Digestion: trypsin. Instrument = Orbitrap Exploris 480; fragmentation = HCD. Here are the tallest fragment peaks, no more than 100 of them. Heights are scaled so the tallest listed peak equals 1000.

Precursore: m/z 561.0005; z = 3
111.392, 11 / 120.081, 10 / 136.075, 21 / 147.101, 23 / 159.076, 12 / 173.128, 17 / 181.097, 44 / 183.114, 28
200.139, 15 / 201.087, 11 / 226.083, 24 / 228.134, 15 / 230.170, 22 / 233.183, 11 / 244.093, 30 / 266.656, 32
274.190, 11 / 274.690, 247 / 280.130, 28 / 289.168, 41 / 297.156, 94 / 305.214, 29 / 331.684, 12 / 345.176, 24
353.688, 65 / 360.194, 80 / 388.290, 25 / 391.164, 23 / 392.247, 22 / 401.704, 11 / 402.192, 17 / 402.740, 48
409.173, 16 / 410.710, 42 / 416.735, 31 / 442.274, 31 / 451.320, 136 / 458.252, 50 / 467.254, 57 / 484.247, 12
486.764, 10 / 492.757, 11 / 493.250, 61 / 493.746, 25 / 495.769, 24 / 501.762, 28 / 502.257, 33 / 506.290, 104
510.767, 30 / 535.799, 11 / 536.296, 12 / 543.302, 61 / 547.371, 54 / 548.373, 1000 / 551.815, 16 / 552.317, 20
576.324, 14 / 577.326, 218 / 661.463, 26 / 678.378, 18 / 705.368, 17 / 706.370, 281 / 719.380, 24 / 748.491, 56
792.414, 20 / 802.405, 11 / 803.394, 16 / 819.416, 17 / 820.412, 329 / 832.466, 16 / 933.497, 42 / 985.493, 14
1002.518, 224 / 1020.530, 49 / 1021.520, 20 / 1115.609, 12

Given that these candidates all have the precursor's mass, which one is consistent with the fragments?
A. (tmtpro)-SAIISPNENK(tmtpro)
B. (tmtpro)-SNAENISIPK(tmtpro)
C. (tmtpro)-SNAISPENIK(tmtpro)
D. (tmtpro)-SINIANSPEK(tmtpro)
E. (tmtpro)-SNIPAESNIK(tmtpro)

Candidate B, (tmtpro)-SNAENISIPK(tmtpro).

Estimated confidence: 99%
Marked peaks: int(NI-CO) (200.139), int(AE) (201.087), int(EN-H2O) (226.083), int(NI) (228.134), int(EN) (244.093), y2 2+ (274.690), intact tag (305.214), b1 (392.247), y1 (451.320), b2 (506.290), y2 (548.373), b3 (577.326), y3 (661.463), a4 (678.378), b4 (706.370), y4 (748.491), a5 (792.414), b5-H2O (802.405), b5-NH3 (803.394), b5 (820.412), b6 (933.497), b7-H2O (1002.518), b7 (1020.530), b7 13C (1021.520), b8-H2O (1115.609)